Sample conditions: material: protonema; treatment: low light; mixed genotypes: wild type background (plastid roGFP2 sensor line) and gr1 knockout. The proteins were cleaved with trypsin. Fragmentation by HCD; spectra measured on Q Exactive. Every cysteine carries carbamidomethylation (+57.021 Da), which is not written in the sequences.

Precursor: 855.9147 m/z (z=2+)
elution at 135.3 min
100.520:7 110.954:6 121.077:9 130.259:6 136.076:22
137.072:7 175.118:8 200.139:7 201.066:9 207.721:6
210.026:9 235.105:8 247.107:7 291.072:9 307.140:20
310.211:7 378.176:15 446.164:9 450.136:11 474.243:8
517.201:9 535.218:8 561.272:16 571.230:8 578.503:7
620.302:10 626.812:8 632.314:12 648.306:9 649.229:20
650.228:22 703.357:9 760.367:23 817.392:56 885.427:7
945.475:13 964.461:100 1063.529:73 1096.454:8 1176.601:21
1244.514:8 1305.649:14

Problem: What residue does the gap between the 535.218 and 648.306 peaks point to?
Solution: That is a gap of 113.088, so it matches leucine or isoleucine (L/I) (residue mass 113.084).

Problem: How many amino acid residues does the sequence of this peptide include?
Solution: 19 residues.

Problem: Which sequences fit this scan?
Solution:
1) GGGYAEIVFGGAASGNAGR (0.99)

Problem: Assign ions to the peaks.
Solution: 175.118: y1; 474.243: y5; 561.272: y6; 632.314: y7; 703.357: y8; 760.367: y9; 817.392: y10; 964.461: y11; 1063.529: y12; 1176.601: y13; 1305.649: y14; 535.218: b6; 648.306: b7; 517.201: b6-H2O; 620.302: a7; 136.076: Imm-Y